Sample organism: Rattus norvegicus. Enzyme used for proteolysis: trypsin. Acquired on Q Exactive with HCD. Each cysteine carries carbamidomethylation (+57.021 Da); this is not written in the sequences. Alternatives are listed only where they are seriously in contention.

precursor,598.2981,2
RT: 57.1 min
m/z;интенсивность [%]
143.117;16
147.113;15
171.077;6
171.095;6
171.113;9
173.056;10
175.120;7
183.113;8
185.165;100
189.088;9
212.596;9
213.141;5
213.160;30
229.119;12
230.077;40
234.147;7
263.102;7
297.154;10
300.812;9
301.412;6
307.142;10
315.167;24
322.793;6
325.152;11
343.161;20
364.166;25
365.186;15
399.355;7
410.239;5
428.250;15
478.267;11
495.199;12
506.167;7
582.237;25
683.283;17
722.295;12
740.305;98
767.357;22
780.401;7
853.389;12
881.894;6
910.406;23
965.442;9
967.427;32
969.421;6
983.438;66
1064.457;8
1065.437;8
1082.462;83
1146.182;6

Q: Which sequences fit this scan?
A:
- LVSESSDIMSK, probability 99%

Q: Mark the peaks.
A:
147.113 y1 +K
234.147 y2 +S
365.186 y3 +M
478.267 y4 +I
297.154 y5 2+ +D
767.357 y7 +SS
983.438 y9 +SE
213.160 b2 +LV
965.442 y9-H2O
185.165 a2

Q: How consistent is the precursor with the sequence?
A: By calculation the m/z is 598.2974, which means an error of +1.2 ppm.

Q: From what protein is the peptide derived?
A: Keratin, type II cytoskeletal 8 (Krt8, Q10758), residues 473 to 483 (not unique: other genes encoding it, 1).

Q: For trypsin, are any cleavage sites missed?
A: None.